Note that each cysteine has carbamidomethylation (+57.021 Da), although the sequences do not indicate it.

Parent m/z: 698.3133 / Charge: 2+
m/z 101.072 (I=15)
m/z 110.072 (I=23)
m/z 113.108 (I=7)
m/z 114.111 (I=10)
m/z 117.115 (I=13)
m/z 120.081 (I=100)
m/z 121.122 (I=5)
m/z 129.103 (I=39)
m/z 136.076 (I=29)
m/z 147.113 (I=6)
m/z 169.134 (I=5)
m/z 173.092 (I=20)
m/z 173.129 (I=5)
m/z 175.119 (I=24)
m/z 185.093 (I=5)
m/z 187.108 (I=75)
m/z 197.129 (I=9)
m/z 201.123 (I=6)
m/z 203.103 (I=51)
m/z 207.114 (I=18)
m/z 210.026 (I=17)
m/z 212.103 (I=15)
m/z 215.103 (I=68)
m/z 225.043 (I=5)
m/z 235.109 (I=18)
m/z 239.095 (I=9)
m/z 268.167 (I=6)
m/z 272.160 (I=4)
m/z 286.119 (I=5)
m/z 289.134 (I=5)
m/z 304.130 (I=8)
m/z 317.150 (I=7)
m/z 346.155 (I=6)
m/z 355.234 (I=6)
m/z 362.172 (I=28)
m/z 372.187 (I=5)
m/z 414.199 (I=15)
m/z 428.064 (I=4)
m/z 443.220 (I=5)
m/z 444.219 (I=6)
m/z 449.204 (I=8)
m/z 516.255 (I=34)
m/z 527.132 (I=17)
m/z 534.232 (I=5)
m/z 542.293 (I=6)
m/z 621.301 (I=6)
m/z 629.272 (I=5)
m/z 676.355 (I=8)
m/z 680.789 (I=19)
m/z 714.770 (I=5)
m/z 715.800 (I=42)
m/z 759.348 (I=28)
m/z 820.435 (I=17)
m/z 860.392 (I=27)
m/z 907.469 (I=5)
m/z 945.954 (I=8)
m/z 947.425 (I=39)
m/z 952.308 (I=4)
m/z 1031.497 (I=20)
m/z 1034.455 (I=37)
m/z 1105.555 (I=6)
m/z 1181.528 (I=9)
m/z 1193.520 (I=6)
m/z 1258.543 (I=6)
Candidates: {"DVFSSTGCKPNPS": "almost certain"}
Modifications: only the fixed ones | Calculated mass: 1394.6136 Da | Bond coverage: 9 of 12 | From protein: Thromboxane-A synthase (TBXAS1, P24557) | Protein positions: 302-314 | Species: Homo sapiens | Neutral mass: 1394.612 Da | Residues whose order the peaks leave open: D1-V2, G7-C8, P12-S13
Fragment matches: F immonium at 120.081; y2-H2O at 185.093; a2 at 187.108; y2 at 203.103; internal FS-CO at 207.114; internal PN at 212.103; b2 at 215.103; internal FS at 235.109; internal CK at 289.134; y3 at 317.150; internal GCK at 346.155; b3 at 362.172; y4 at 414.199; b4 at 449.204; y5 at 542.293; y7 at 759.348; y8 at 860.392; y9 at 947.425; y10 at 1034.455; y11 at 1181.528; b11 at 1193.520

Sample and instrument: The biological material was derived from Homo sapiens. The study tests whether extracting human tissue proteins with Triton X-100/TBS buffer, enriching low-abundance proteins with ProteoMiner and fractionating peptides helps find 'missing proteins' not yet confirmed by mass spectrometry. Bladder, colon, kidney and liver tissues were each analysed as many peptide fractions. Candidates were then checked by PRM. Sample conditions: material: kidney tissue; method: LC-MS/MS, Q Exactive HF. Peptides were fragmented with HCD.